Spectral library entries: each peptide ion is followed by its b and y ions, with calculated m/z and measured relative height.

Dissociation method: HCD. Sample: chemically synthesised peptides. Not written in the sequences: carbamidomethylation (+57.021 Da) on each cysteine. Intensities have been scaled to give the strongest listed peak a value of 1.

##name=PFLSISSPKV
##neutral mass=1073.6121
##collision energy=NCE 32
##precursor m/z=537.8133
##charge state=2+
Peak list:
m/z 118.086 (0.06) [y1];
m/z 245.128 (1.00) [b2];
m/z 246.181 (0.11) [y2];
m/z 343.234 (0.69) [y3];
m/z 358.213 (0.19) [b3];
m/z 359.211 (0.03) [y7++];
m/z 430.266 (0.16) [y4];
m/z 445.245 (0.13) [b4];
m/z 517.298 (0.20) [y5];
m/z 630.382 (0.16) [y6];
m/z 645.361 (0.03) [b6];
m/z 717.414 (0.75) [y7];
m/z 732.393 (0.03) [b7];
m/z 830.498 (1.00) [y8];
m/z 977.567 (0.64) [y9]

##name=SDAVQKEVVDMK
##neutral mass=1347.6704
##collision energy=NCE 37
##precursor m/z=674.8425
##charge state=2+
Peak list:
m/z 147.113 (0.41) [y1];
m/z 203.066 (0.47) [b2];
m/z 274.103 (1.00) [b3];
m/z 278.153 (0.78) [y2];
m/z 373.172 (0.20) [b4];
m/z 393.180 (0.20) [y3];
m/z 492.249 (0.19) [y4];
m/z 501.230 (0.03) [b5];
m/z 538.294 (0.02) [y9++];
m/z 573.813 (0.02) [y10++];
m/z 591.317 (0.16) [y5];
m/z 629.325 (0.02) [b6];
m/z 720.360 (0.20) [y6];
m/z 758.368 (0.16) [b7];
m/z 848.455 (0.25) [y7];
m/z 857.436 (0.13) [b8];
m/z 976.513 (0.13) [y8];
m/z 1071.532 (0.08) [b10];
m/z 1075.582 (0.05) [y9]

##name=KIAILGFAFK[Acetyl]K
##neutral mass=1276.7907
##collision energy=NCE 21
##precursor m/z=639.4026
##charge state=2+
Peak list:
m/z 147.113 (0.15) [y1];
m/z 242.186 (0.21) [b2];
m/z 313.223 (0.05) [b3];
m/z 317.218 (0.11) [y2];
m/z 426.307 (0.28) [b4];
m/z 464.287 (0.05) [y3];
m/z 535.324 (0.10) [y4];
m/z 539.392 (0.48) [b5];
m/z 566.350 (0.04) [b10++];
m/z 596.413 (0.06) [b6];
m/z 682.392 (0.12) [y5];
m/z 739.414 (0.67) [y6];
m/z 743.481 (0.10) [b7];
m/z 814.519 (0.03) [b8];
m/z 852.498 (0.60) [y7];
m/z 965.582 (0.23) [y8];
m/z 1036.619 (1.00) [y9];
m/z 1131.693 (0.22) [b10];
m/z 1149.703 (0.48) [y10]

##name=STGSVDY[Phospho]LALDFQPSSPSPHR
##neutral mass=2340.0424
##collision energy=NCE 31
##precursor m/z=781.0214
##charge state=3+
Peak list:
m/z 175.119 (0.04) [y1];
m/z 189.087 (0.06) [b2];
m/z 297.161 (0.02) [y5++];
m/z 333.140 (0.02) [b4];
m/z 340.677 (0.01) [y6++];
m/z 409.231 (0.06) [y3];
m/z 432.720 (0.16) [y8++];
m/z 496.263 (0.02) [y4];
m/z 547.236 (0.01) [b6];
m/z 593.315 (0.20) [y5];
m/z 680.347 (0.11) [y6];
m/z 767.379 (0.11) [y7];
m/z 776.399 (0.01) [y14++];
m/z 790.266 (0.04) [b7];
m/z 864.432 (1.00) [y8];
m/z 897.914 (0.01) [y15++];
m/z 903.350 (0.06) [b8];
m/z 955.428 (0.02) [y16++];
m/z 974.387 (0.08) [b9];
m/z 992.491 (0.09) [y9];
m/z 1076.989 (0.02) [y19++];
m/z 1087.471 (0.03) [b10];
m/z 1139.559 (0.04) [y10];
m/z 1202.498 (0.09) [b11];
m/z 1254.586 (0.05) [y11];
m/z 1367.670 (0.02) [y12];
m/z 1438.707 (0.01) [y13]

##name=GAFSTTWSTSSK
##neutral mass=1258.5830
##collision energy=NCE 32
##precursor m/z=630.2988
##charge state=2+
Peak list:
m/z 129.066 (0.15) [b2];
m/z 147.113 (0.09) [y1];
m/z 234.145 (0.15) [y2];
m/z 276.134 (0.31) [b3];
m/z 321.177 (0.24) [y3];
m/z 348.172 (0.03) [y6++];
m/z 363.166 (0.14) [b4];
m/z 398.695 (0.03) [y7++];
m/z 422.225 (0.25) [y4];
m/z 449.219 (0.02) [y8++];
m/z 464.214 (0.03) [b5];
m/z 509.257 (0.56) [y5];
m/z 566.269 (0.09) [y10++];
m/z 695.336 (0.66) [y6];
m/z 796.384 (1.00) [y7];
m/z 897.431 (0.92) [y8];
m/z 984.463 (0.95) [y9];
m/z 1131.532 (0.16) [y10]

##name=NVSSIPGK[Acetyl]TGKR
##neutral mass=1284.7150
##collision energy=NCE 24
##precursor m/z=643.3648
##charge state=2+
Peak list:
m/z 214.119 (0.15) [b2];
m/z 301.151 (0.05) [b3];
m/z 388.183 (0.08) [b4];
m/z 393.235 (0.06) [y7++];
m/z 449.777 (0.03) [y8++];
m/z 493.293 (0.02) [y9++];
m/z 501.267 (0.03) [b5];
m/z 536.809 (0.23) [y10++];
m/z 598.320 (0.02) [b6];
m/z 688.410 (0.02) [y6];
m/z 785.463 (1.00) [y7];
m/z 898.547 (0.02) [y8];
m/z 985.579 (0.03) [y9];
m/z 1072.611 (0.15) [y10]

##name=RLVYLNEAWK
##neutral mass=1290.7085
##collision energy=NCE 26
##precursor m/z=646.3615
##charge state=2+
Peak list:
m/z 147.113 (0.50) [y1];
m/z 333.192 (0.50) [y2];
m/z 888.494 (0.50) [b7];
m/z 959.531 (1.00) [b8];
m/z 1145.610 (0.50) [b9]

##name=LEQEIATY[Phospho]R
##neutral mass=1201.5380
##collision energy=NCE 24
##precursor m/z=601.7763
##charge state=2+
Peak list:
m/z 175.119 (0.04) [y1];
m/z 243.134 (0.30) [b2];
m/z 352.162 (0.03) [y5++];
m/z 371.193 (0.24) [b3];
m/z 418.149 (0.09) [y2];
m/z 480.713 (0.48) [y7++];
m/z 500.235 (0.31) [b4];
m/z 519.196 (0.32) [y3];
m/z 545.234 (0.08) [y8++];
m/z 590.233 (1.00) [y4];
m/z 613.319 (0.15) [b5];
m/z 684.356 (0.05) [b6];
m/z 703.317 (0.46) [y5];
m/z 832.360 (0.31) [y6];
m/z 960.419 (0.13) [y7];
m/z 1089.461 (0.03) [y8]

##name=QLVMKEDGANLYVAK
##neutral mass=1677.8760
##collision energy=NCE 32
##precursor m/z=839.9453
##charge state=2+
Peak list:
m/z 147.113 (0.39) [y1];
m/z 218.150 (0.89) [y2];
m/z 242.150 (1.00) [b2];
m/z 317.218 (0.52) [y3];
m/z 341.218 (0.89) [b3];
m/z 472.259 (0.09) [b4];
m/z 480.282 (0.36) [y4];
m/z 543.766 (0.24) [b10++];
m/z 593.366 (0.09) [y5];
m/z 600.308 (0.16) [b11++];
m/z 604.320 (0.30) [y11++];
m/z 669.840 (0.21) [y12++];
m/z 681.840 (0.05) [b12++];
m/z 707.409 (0.10) [y6];
m/z 719.374 (0.21) [y13++];
m/z 729.396 (0.05) [b6];
m/z 775.916 (0.09) [y14++];
m/z 778.446 (0.05) [y7];
m/z 835.467 (0.36) [y8];
m/z 844.423 (0.05) [b7];
m/z 901.445 (0.01) [b8];
m/z 950.494 (0.34) [y9];
m/z 972.482 (0.05) [b9];
m/z 1079.537 (0.70) [y10];
m/z 1086.525 (0.11) [b10];
m/z 1199.609 (0.10) [b11];
m/z 1207.632 (0.46) [y11];
m/z 1338.672 (0.50) [y12];
m/z 1362.672 (0.04) [b12];
m/z 1437.741 (0.25) [y13];
m/z 1461.741 (0.02) [b13];
m/z 1532.778 (0.02) [b14];
m/z 1550.825 (0.01) [y14]

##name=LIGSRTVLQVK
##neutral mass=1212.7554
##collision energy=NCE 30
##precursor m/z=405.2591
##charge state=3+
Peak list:
m/z 147.113 (0.19) [y1];
m/z 227.175 (0.05) [b2];
m/z 246.181 (0.13) [y2];
m/z 374.240 (0.02) [y3];
m/z 465.790 (0.02) [y8++];
m/z 487.324 (0.02) [y4];
m/z 494.301 (1.00) [y9++];
m/z 527.330 (0.02) [b5];
m/z 550.843 (0.37) [y10++];
m/z 687.440 (0.02) [y6];
m/z 727.446 (0.07) [b7]

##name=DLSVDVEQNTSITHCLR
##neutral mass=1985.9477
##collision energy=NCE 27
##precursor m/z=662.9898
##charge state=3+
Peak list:
m/z 175.119 (0.11) [y1];
m/z 229.118 (0.36) [b2];
m/z 288.203 (0.04) [y2];
m/z 316.150 (0.19) [b3];
m/z 448.234 (0.05) [y3];
m/z 530.246 (0.04) [b5];
m/z 551.277 (0.04) [y9++];
m/z 585.293 (0.07) [y4];
m/z 615.306 (0.09) [y10++];
m/z 679.828 (0.27) [y11++];
m/z 686.340 (0.13) [y5];
m/z 729.362 (0.23) [y12++];
m/z 758.357 (0.08) [b7];
m/z 786.875 (1.00) [y13++];
m/z 799.424 (0.07) [y6];
m/z 836.410 (0.26) [y14++];
m/z 879.926 (0.99) [y15++];
m/z 886.456 (0.08) [y7];
m/z 987.504 (0.04) [y8];
m/z 1101.547 (0.06) [y9];
m/z 1229.606 (0.04) [y10]

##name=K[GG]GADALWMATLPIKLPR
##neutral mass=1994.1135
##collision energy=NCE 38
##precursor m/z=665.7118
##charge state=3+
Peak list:
m/z 175.119 (0.03) [y1];
m/z 272.172 (0.11) [y2];
m/z 300.167 (0.04) [b2];
m/z 362.247 (0.16) [y6++];
m/z 371.204 (0.07) [b3];
m/z 385.256 (0.07) [y3];
m/z 418.789 (0.02) [y7++];
m/z 428.719 (0.05) [b7++];
m/z 486.231 (0.04) [b4];
m/z 494.239 (0.01) [b8++];
m/z 504.832 (0.01) [y9++];
m/z 513.351 (0.16) [y4];
m/z 557.268 (0.08) [b5];
m/z 570.352 (0.01) [y10++];
m/z 626.435 (0.09) [y5];
m/z 670.352 (0.30) [b6];
m/z 723.488 (1.00) [y6];
m/z 836.572 (0.10) [y7];
m/z 856.431 (0.26) [b7];
m/z 876.995 (0.01) [y16++];
m/z 937.619 (0.19) [y8];
m/z 987.472 (0.04) [b8];
m/z 1008.656 (0.21) [y9];
m/z 1058.509 (0.02) [b9];
m/z 1139.697 (0.12) [y10];
m/z 1159.556 (0.01) [b10];
m/z 1325.776 (0.03) [y11]